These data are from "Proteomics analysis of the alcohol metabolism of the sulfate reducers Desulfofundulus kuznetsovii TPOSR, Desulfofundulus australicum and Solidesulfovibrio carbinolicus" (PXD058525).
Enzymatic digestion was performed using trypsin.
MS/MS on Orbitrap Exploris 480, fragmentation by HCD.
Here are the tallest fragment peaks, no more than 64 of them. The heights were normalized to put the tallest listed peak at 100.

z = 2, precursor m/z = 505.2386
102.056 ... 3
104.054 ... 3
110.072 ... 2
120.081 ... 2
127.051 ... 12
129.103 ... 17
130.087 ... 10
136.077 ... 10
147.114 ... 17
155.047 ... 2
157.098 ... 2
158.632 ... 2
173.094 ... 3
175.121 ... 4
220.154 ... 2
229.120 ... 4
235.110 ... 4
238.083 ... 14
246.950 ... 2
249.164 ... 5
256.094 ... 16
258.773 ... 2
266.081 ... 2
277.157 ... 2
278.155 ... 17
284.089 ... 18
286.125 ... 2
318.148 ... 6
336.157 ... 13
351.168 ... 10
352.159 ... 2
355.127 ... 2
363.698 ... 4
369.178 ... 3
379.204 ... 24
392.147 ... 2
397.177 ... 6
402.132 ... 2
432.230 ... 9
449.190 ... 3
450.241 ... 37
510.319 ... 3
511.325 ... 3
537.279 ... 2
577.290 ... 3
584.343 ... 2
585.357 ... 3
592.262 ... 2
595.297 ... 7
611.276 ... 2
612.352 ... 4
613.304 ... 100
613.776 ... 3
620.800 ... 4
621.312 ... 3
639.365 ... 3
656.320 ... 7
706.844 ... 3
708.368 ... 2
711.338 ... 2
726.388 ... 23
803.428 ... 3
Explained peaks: 147.11 -> y1 +K; 278.16 -> y2 +M; 379.20 -> y3 +T; 450.24 -> y4 +A; 613.30 -> y5 +Y; 726.39 -> y6 +I; 363.70 -> y6(2+); 155.05 -> b2 +N(-17.03)G; 284.09 -> b3 +E; 397.18 -> b4 +I; 129.10 -> y1-H2O; 130.09 -> y1-NH3; 432.23 -> y4-H2O; 595.30 -> y5-H2O; 708.37 -> y6-H2O; 266.08 -> b3-H2O; 127.05 -> a2; 256.09 -> a3; 369.18 -> a4; 173.09 -> int. AT; 235.11 -> int. YA; 249.16 -> int. IY-CO; 277.16 -> int. IY; 318.15 -> int. YAT-H2O; 336.16 -> int. YAT; 102.06 -> imm(E); 104.05 -> imm(M); 136.08 -> imm(Y)
Ranking:
1) N(-17.03)GEIYATMK (confidence 70%)
2) something else (confidence 30%)
Precursor neutral mass: 1008.463 Da